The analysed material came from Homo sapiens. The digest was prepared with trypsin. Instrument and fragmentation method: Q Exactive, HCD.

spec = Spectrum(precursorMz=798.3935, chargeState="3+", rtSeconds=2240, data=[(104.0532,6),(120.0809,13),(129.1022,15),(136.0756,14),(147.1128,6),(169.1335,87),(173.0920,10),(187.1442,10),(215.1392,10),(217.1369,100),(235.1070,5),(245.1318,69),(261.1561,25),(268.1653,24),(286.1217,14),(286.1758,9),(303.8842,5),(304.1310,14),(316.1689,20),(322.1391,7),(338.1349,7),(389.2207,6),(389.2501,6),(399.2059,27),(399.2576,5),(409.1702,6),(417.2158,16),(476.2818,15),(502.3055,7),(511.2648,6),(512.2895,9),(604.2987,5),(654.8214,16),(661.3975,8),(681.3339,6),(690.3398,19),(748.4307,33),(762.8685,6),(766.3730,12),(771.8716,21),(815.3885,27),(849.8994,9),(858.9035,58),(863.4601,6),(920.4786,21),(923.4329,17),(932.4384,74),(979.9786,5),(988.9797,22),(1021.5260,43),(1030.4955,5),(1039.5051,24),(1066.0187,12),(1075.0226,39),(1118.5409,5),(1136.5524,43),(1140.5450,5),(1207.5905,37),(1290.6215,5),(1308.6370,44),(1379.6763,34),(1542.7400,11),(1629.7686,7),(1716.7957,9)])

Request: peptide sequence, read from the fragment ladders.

From precursor m/z 798.3935 and charge 3+, the neutral mass comes to 2392.159 Da.

y fragments, read from the C-terminus, starting with one water and one proton (19.018):
y1 147.1128: +128.0950 = K
y 261.1561: +114.0433 = possibly N, or G + G
y 389.2501: +128.0940 = K
y 476.2818: +87.0317 = S
y 661.3975: +185.1157 = a gap that could be G + K
y 748.4307: +87.0332 = S
y 863.4601: +115.0294 = D
y 920.4786: +57.0185 = G
y 1021.5260: +101.0474 = T
y 1136.5524: +115.0264 = D
y 1207.5905: +71.0381 = A
y 1308.6370: +101.0465 = T
y 1379.6763: +71.0393 = A
y 1542.7400: +163.0637 = Y
y 1629.7686: +87.0286 = S
y 1716.7957: +87.0271 = S
End of the y ladder to MH+: 676.37 = a gap that this step does not resolve

b ladder as read from the N-terminus, with a proton (1.007) as the base:
b2 245.1318: +244.1245 = a gap that could be F + P, or L/I + M
b3 316.1689: +71.0371 = A
b4 417.2158: +101.0469 = T

Given the precursor mass, the b ion at 417.2158 and the y ion at 1716.7957 break bonds that are 260.16 apart: a gap that could be F + L/I

Putting the steps together: [244.1245 Da]AT[260.16 Da]SSYATADTGDS[185.1157 Da]SK[114.0433 Da]K. This is not a full sequence.

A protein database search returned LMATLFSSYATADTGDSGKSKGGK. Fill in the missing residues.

LM weighs 244.125, for the gap of 244.1245.
LF weighs 260.152, for the gap of 260.16.
GK weighs 185.116, for the gap of 185.1157.
GG weighs 114.043, for the gap of 114.0433.
Calculated mass 2392.158 Da; observed 2392.159 Da.

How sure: 0.99
Matched peaks: 104.0532: immonium M | 120.0809: immonium F | 129.1022: y1-H2O | 136.0756: immonium Y | 147.1128: y1 | 173.0920: internal AT | 187.1442: internal TL-CO | 215.1392: internal TL | 217.1369: a2 | 235.1070: internal FS | 245.1318: b2 | 261.1561: y3 | 268.1653: internal ATL-H2O | 286.1217: internal MAT-H2O | 286.1758: internal ATL | 304.1310: internal MAT | 316.1689: b3 | 322.1391: internal FSS | 338.1349: internal SSY | 389.2207: a4 | 389.2501: y4 | 399.2059: b4-H2O | 409.1702: internal SSYA | 417.2158: b4 | 476.2818: y5 | 511.2648: y11^2 | 512.2895: b5-H2O | 604.2987: y13^2 | 654.8214: y14^2 | 661.3975: y7 | 681.3339: y15-H2O^2 | 690.3398: y15^2 | 748.4307: y8 | 762.8685: y16-H2O^2 | 771.8716: y16^2 | 815.3885: y17^2 | 849.8994: y18-H2O^2 | 858.9035: y18^2 | 863.4601: y9 | 920.4786: y10 | 923.4329: y19-H2O^2 | 932.4384: y19^2 | 979.9786: y20-H2O^2 | 988.9797: y20^2 | 1021.5260: y11 | 1030.4955: y21-H2O^2 | 1039.5051: y21^2 | 1066.0187: y22-H2O^2 | 1075.0226: y22^2 | 1118.5409: y12-H2O | 1136.5524: y12 | 1140.5450: y23^2 | 1207.5905: y13 | 1290.6215: y14-H2O | 1308.6370: y14 | 1379.6763: y15 | 1542.7400: y16 | 1629.7686: y17 | 1716.7957: y18